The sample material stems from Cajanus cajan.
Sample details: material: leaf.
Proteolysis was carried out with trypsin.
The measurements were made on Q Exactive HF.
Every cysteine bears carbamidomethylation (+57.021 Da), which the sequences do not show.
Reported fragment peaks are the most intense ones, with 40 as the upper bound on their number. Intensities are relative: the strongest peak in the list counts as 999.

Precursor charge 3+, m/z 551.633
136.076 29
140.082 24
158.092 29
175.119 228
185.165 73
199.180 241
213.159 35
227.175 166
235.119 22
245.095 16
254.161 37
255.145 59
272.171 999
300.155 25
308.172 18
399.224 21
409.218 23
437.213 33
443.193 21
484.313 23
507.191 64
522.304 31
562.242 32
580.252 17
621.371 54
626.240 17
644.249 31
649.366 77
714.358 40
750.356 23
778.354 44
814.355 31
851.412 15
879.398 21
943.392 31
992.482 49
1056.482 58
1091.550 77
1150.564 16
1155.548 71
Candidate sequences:
  ILVIEGLHPM[Oxidation]FDPR | 0.90
Modified residues: oxidation on M10 | Theoretical neutral mass: 1651.8756 Da | Explained intensity: 75% | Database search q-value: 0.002 | Protein match: Phosphoribulokinase (KK1_000611, A0A151SI13)
Marked peaks: 175.119 is y1 | 272.171 is y2 | 778.354 is y6 | 227.175 is b2 | 158.092 is y1-NH3 | 254.161 is y2-H2O | 255.145 is y2-NH3 | 714.358 is y6-CH4SO | 851.412 is y7-CH4SO | 1150.564 is y10-CH4SO | 199.180 is a2 | 185.165 is LV-CO internal | 213.159 is LV internal | 235.119 is HP internal | 245.095 is PM[Oxidation] internal | 300.155 is IEG internal | 308.172 is GLH internal | 399.224 is VIEG internal | 437.213 is EGLH internal | 507.191 is PM[Oxidation]FD internal